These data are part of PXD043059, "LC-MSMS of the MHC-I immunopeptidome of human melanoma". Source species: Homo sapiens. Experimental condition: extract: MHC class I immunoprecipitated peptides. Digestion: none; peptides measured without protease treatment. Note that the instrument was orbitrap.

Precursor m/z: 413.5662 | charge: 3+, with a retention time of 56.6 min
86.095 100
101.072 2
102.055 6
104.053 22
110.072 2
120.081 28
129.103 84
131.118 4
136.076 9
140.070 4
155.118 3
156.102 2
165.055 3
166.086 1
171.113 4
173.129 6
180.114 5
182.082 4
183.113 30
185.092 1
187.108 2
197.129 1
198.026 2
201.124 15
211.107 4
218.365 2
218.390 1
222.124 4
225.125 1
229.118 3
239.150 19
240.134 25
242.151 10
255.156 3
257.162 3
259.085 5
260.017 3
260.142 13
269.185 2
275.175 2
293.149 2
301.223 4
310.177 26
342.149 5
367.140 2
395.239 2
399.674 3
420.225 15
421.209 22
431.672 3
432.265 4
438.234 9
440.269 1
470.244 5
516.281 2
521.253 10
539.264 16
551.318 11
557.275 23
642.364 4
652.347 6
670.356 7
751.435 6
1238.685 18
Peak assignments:
182.082: y1
310.177: y2
438.234: y3
551.318: y4
751.435: y6
440.269: y7^2+
229.118: b2
293.149: y2-NH3
420.225: y3-H2O
421.209: y3-NH3
211.107: b2-H2O
342.149: b3-H2O
470.244: b4-H2O
557.275: b5-H2O
670.356: b6-H2O
102.055: a1
201.124: a2
1238.685: precursor
242.151: int. IQ
257.162: int. QK
260.142: int. MK
86.095: immonium L/I
101.072: immonium Q
104.053: immonium M
136.076: immonium Y
Peptide matches:
  EVMKSIIQKY (prob. 99%)
Modifications: none
Mass error: +2.2 ppm
Matched intensity: 53%
Source protein: D-ribitol-5-phosphate cytidylyltransferase (CRPPA, A4D126)
Species: Homo sapiens
Observed mass: 1237.677 Da
Order not shown by the fragments: E1-V2, S5-I6